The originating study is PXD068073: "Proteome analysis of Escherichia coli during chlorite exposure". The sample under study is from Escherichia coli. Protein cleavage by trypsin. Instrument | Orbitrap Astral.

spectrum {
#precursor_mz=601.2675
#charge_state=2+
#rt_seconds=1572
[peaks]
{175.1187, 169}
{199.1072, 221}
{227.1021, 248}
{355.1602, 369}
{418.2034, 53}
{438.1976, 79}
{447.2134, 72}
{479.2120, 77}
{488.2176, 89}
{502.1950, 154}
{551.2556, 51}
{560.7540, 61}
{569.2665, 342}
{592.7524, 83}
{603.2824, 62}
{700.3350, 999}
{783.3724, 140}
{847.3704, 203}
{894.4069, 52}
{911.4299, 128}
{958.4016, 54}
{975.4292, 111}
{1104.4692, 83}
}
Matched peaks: 175.1187 y1+; 418.2034 y3+; 603.2824 y5+; 700.3350 y6+; 847.3704 y7+; 975.4292 y8+; 488.2176 y8++; 1104.4692 y9+; 227.1021 b2+; 355.1602 b3+; 502.1950 b4+; 783.3724 y7-CH4SO+; 911.4299 y8-CH4SO+; 958.4016 y8-NH3+; 479.2120 y8-H2O++; 438.1976 b4-CH4SO+; 199.1072 a2+; 569.2665 precursor-CH4SO++; 592.7524 precursor-NH3++
Top hit: PEQM(+15.99)PGQQDR
Confidence: 0.99
Molecular formula: C47H76N16O19S | Mass error: +0.9 ppm | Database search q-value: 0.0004 | Protein: Protein-methionine-sulfoxide reductase catalytic subunit MsrP (msrP, Q8XB74) | Location: 185-194 | Protein's organism: Escherichia coli | Residues whose order the peaks leave open: G6-Q7, Q8-D9